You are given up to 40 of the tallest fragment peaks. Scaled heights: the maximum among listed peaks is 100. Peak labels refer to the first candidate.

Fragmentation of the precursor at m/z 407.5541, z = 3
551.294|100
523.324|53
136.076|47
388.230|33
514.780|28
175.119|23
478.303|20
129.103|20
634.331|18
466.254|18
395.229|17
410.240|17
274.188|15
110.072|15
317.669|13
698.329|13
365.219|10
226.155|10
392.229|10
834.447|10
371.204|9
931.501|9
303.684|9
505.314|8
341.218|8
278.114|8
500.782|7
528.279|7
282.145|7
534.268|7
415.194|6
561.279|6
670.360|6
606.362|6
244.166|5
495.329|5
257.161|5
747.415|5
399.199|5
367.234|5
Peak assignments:
- y1, 175.119
- y2, 274.188
- y3, 388.230
- y4, 551.294
- y5, 698.329
- b2, 226.155
- b4, 410.240
- b5, 523.324
- b6, 670.360
- y2-NH3, 257.161
- y3-NH3, 371.204
- y4-NH3, 534.268
- y5-CH4SO, 634.331
- y6-CH4SO, 747.415
- y7-CH4SO, 834.447
- y8-CH4SO, 931.501
- b4-H2O, 392.229
- b5-H2O, 505.314
- b6-CH4SO, 606.362
- a5, 495.329
- internal YN, 278.114
- internal PPS, 282.145
- internal PPSL, 395.229
- imm Y, 136.076
Assignment: KPPSLM[Oxidation]YNVR
Confidence in the match: high
Modifications: oxidation on M6
Elemental formula: C54H89N15O15S
Error: +1.8 ppm
Share of listed intensity explained: 71%
Bonds covered: 7 of 9
Protein match: Nitric oxide-associated protein 1 (NOA1, Q8NC60)
Taxon: Homo sapiens
Order not shown by the fragments: K1-P2, P3-S4

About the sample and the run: The sample derives from Homo sapiens. The sample: strain: HEK293; material: cells; fraction: 04. The proteins were cleaved with trypsin. The method of fragmentation was HCD.